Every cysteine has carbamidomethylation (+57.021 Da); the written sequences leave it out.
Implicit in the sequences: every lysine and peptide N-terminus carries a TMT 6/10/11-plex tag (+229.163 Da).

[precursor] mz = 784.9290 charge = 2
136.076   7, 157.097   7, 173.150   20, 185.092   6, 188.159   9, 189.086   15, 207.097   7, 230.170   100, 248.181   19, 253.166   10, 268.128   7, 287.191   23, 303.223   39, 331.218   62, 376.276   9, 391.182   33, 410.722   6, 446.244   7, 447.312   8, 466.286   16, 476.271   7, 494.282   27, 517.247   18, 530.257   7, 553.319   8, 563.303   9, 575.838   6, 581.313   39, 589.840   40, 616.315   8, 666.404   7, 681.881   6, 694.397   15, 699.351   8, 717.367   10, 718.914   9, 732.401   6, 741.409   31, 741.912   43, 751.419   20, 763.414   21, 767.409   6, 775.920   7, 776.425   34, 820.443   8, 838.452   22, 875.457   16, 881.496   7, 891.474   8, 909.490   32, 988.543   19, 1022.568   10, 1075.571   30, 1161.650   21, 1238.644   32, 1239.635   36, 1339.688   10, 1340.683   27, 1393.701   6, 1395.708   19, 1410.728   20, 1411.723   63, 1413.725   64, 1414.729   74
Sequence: TYSLGSALRPSTS
Reliability: 99%
Formula: C65[13C]4H114N17[15N]O23; Calculated mass: 1567.8409 Da; Share of listed intensity explained: 52%; Bond coverage: 11 of 12; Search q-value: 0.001; Source protein: Vimentin (VIM, P08670); Location: 37-49; Order not fixed by the main ion series: P10-S11
Annotation:
136.076	Y immonium
157.097	internal PS-CO
185.092	internal PS
189.086	y2-H2O
207.097	y2
230.170	cleaved tag
303.223	a1
331.218	b1
391.182	y4
466.286	a2
476.271	b2-H2O
494.282	b2
530.257	y5-NH3
553.319	a3
563.303	b3-H2O
581.313	b3
589.840	b9 2+
666.404	a4
681.881	b11 2+
694.397	b4
732.401	b12 2+
751.419	b5
775.920	prec-H2O 2+
820.443	b6-H2O
838.452	b6
875.457	y9
881.496	a7
891.474	b7-H2O
909.490	b7
988.543	y10
1022.568	b8
1075.571	y11
1161.650	b9-NH3
1238.644	y12

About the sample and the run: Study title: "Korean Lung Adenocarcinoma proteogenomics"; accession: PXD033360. The origin of the sample is Homo sapiens. Recorded for this sample: material: lung tissue; clinical group: never-smoker lung adenocarcinoma without EGFR or ALK alteration; extract: tryptic peptides, high-pH reversed-phase fraction, global proteome; fraction: 6. The proteins were cleaved with trypsin. The fragmentation method was HCD, and the measurements were made on Q Exactive.